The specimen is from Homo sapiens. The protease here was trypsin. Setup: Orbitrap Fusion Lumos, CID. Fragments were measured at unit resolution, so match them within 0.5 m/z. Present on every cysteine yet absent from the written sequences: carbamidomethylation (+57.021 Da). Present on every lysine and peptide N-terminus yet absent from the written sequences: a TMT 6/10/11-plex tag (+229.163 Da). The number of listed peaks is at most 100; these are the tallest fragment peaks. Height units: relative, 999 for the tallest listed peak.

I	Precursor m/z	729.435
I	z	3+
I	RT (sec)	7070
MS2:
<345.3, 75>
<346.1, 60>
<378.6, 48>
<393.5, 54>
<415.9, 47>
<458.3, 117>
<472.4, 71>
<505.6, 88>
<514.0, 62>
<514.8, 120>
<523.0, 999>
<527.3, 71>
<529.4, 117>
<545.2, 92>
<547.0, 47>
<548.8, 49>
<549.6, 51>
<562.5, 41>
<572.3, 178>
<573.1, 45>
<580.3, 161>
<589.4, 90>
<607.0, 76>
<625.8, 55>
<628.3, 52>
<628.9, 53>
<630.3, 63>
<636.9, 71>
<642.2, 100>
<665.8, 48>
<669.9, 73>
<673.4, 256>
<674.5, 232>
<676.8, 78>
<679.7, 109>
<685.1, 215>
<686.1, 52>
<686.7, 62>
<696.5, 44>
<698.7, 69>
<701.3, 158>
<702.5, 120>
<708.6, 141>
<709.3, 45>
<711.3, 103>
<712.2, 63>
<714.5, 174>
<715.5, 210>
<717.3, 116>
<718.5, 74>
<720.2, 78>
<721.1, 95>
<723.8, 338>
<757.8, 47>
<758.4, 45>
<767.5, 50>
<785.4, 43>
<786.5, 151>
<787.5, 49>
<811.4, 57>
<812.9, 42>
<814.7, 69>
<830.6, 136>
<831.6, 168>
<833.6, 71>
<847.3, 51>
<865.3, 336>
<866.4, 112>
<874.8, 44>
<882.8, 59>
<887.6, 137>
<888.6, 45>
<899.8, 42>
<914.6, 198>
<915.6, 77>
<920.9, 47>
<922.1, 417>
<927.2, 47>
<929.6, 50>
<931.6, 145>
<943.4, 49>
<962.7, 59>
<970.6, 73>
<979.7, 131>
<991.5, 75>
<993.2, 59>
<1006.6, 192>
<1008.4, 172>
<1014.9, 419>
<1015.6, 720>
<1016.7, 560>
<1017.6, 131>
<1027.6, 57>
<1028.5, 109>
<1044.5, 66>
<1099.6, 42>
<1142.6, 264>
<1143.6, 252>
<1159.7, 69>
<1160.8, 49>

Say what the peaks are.
589.4 is y3+; 702.5 is y4+; 830.6 is y6+; 931.6 is y7+; 523.0 is y8++; 1159.7 is y9+; 580.3 is y9++; 636.9 is y10++; 701.3 is y11++; 865.3 is y14++; 922.1 is y15++; 345.3 is b1+; 458.3 is b2+; 545.2 is b3+; 673.4 is b4+; 786.5 is b5+; 1027.6 is b7+; 1142.6 is b8+; 1006.6 is b15++; 527.3 is b3-H2O+; 572.3 is b8++ or y3-NH3+; 914.6 is b6+ or y7-NH3+; 723.8 is precursor-H2O+++; 787.5 is b5+ isotope; 1160.8 is y9+ isotope

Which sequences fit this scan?
DISQLQIDLTGALGKR
P(correct): 99%
Alternatives: none

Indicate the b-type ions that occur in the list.
b1, b2, b3, b4, b5, b7, b8 and b15.

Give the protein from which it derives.
Tetratricopeptide repeat protein 27 (TTC27, Q6P3X3), residues 259 to 274.